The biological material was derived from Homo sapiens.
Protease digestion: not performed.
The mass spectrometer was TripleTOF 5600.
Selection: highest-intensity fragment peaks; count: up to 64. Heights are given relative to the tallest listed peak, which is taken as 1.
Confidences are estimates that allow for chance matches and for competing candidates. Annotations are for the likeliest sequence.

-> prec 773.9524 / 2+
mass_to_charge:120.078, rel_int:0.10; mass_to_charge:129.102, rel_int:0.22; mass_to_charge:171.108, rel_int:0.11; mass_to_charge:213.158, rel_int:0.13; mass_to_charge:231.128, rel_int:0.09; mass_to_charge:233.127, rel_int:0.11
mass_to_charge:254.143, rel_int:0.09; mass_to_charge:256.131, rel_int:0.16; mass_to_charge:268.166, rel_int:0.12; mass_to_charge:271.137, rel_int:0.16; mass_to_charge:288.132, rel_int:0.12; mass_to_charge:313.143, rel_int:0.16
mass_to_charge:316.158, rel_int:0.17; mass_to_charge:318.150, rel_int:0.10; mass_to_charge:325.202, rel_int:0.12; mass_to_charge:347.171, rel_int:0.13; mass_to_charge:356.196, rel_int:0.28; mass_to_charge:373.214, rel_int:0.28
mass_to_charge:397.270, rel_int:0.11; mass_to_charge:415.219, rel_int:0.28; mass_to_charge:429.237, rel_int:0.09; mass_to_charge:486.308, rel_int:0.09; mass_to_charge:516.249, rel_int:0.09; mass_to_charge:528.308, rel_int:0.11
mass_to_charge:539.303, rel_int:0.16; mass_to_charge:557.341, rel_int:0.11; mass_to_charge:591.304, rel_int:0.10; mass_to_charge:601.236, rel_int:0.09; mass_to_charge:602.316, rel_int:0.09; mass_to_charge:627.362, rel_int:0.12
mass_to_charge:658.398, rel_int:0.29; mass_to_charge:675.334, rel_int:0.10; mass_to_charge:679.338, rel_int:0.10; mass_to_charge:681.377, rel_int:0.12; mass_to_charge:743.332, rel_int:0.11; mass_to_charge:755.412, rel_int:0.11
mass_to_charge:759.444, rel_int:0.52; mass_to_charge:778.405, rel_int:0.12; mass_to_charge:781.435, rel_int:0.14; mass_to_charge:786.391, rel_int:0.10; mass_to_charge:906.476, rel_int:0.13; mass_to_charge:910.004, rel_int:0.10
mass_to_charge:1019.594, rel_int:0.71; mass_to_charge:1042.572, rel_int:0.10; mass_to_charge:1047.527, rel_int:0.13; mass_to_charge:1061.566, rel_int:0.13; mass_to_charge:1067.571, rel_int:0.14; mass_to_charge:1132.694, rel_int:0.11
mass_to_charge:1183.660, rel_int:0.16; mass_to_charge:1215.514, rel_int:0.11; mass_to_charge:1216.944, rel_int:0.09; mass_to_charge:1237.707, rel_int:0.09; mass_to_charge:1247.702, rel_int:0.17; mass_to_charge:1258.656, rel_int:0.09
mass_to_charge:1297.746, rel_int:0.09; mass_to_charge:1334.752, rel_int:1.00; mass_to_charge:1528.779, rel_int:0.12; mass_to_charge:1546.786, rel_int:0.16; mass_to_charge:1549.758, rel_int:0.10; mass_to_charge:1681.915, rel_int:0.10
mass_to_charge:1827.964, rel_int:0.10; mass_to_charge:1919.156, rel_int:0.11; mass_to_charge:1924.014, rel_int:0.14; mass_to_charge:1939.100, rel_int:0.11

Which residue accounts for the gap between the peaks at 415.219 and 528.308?
For a gap of 113.089, the match is leucine or isoleucine (L/I), with residue mass 113.084.

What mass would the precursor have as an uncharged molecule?
With 1.00728 as the proton mass, (m/z − 1.00728) × 2 = 1545.890 Da.

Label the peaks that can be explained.
y3 (373.214) | y4 (486.308) | y5 (557.341) | y6 (658.398) | y7 (759.444) | y8 (906.476) | y9 (1019.594) | y10 (1132.694) | y11 (1247.702) | y12 (1334.752) | b2 (213.158) | b4 (415.219) | b5 (528.308) | b10 (1061.566) | y3-NH3 (356.196) | int ISDI (429.237) | immonium F (120.078)

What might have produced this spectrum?
VISDILFTTALPTR
ID confidence: 0.99
Close rivals: none

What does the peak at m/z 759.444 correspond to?
It is y7 at m/z 759.444: the last 7 residues (TTALPTR), charge 1+.